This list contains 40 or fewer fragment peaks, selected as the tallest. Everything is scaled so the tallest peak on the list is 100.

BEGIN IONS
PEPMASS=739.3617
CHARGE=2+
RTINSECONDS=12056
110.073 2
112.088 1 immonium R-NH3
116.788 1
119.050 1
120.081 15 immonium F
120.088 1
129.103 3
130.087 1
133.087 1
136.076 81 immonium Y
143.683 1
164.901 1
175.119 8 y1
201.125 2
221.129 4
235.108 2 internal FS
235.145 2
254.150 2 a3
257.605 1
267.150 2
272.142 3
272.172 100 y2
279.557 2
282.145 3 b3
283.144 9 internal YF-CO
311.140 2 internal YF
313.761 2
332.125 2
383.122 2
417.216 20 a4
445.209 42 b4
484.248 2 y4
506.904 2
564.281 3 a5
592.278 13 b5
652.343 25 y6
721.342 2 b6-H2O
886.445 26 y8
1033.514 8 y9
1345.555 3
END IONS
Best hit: [Gln->pyro-Glu]-QAVYFFSPAPDPR
How sure: secure, 99%
Alternatives: none in contention
Calculated monoisotopic mass: 1476.7038 Da
Mass error: +3.4 ppm
Cleavages seen: 7 of 12
Source protein: Protein arginine N-methyltransferase 7 (PRMT7, Q9NVM4)
Observed mass: 1476.709 Da
Residues the ladder does not order: Q1-V3, F6-S7, P8-A9, P10-D11

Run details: Sample species: Homo sapiens. Sample conditions: strain: HEK293T; material: cells; method: Q Exactive, data-dependent MS/MS. Proteolysis: trypsin. MS2 fragmentation method: HCD.